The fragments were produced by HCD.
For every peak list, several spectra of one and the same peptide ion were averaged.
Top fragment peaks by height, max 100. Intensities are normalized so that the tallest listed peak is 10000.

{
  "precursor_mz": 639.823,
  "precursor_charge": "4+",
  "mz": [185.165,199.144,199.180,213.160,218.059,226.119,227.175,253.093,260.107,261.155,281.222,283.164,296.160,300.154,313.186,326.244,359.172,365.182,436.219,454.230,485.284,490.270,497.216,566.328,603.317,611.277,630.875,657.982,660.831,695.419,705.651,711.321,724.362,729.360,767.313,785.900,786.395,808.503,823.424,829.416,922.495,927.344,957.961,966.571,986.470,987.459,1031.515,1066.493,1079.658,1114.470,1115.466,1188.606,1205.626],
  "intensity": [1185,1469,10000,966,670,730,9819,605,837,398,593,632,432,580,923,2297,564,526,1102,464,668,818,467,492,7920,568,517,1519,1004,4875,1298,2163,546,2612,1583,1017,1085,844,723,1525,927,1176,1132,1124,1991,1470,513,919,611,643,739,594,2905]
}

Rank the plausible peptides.
LLVVC[Carbamidomethyl]GPC[Carbamidomethyl]SIHDPETALEYARR
How sure: 0.99
Next best: nothing close

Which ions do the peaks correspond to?
199.180: a2, 227.175: b2, 603.317: y10^2, 1205.626: y10, 729.360: y12^2, 326.244: b3, 711.321: y18^3, 986.470: b9, 829.416: y14^2, 657.982: y17^3, 987.459: b9 13C, 199.144: VV internal, 185.165: LV-CO internal, 957.961: y16^2, 786.395: y13^2 13C, 785.900: y13^2, 660.831: y11^2, 213.160: LV internal, 1066.493: y18^2, 260.107: VC[Carbamidomethyl] internal, 490.270: y8^2, 218.059: C[Carbamidomethyl]G internal, 283.164: y4^2, 253.093: HD internal, 1188.606: y10-NH3, 359.172: VVC[Carbamidomethyl] internal

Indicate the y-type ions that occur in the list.
y4, y8, y10, y11, y12, y13, y14, y16, y17 and y18.

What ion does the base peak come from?
The peak at m/z 199.180 belongs to a2, i.e. the first 2 residues (LL), charge 1+, minus CO.

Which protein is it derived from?
Phospho-2-dehydro-3-deoxyheptonate aldolase, Tyr-sensitive (aroF, P00888), residues 55 to 76.

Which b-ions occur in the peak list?
b2, b3 and b9.